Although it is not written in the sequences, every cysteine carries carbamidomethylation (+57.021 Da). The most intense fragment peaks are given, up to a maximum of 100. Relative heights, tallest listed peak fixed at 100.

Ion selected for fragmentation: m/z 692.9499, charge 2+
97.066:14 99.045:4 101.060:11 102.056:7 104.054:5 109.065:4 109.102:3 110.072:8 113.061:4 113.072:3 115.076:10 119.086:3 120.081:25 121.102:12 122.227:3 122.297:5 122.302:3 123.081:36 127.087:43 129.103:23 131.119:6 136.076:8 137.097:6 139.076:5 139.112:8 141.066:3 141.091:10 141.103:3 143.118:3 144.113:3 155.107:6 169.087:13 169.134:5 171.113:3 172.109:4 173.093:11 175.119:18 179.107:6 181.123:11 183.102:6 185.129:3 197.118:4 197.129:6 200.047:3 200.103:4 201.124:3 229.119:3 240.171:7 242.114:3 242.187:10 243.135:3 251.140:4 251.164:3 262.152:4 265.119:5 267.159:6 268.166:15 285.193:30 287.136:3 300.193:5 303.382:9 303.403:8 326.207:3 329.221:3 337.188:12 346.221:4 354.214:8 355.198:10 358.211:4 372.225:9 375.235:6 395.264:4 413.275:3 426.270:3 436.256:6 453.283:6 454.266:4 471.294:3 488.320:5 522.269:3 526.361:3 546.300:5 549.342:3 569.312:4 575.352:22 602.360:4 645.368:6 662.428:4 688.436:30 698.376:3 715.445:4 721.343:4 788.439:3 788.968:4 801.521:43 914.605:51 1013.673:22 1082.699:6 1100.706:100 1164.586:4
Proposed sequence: LK[Carbamyl]SVILLSLISR, strong
Calculated mass: 1383.8813 Da | Precursor mass error: +2.8 ppm | Matched intensity: 44% | Bonds covered: 10 of 11 | Neutral mass: 1383.885 Da
Identified fragments: y10 1100.706; y8 914.605; y7 801.521; y6 688.436; b2 285.193; y5 575.352; y9 1013.673; y1 175.119; b2-NH3 268.166; b3-NH3 355.198; b3 372.225; b3-H2O 354.214; y3 375.235; b4-H2O 453.283; y10-H2O 1082.699; y4 488.320; internal SVI 300.193; y2 262.152; b4-NH3 454.266; y3-NH3 358.211; internal LS 201.124; internal SVIL 413.275; b4 471.294

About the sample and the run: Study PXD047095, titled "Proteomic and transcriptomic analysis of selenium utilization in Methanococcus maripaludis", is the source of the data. This one is from Methanococcus maripaludis. The study asks which genes and proteins of the methanogenic archaeon Methanococcus maripaludis respond to selenium supply. Five replicate cultures grown with selenite (culture 0) were serially passaged eight times in selenium-free medium (cultures 1 to 8), and the proteome and transcriptome of selenium-adequate and selenium-depleted cells were compared. Selenium sources and putative transporter mutants were further tested with a reporter strain. Recorded for this sample: strain: JJ (DSM 2067); genome: CP026606; material: cells; medium: McSe medium. Enzyme: trypsin. Instrument = Q Exactive; fragmentation = HCD.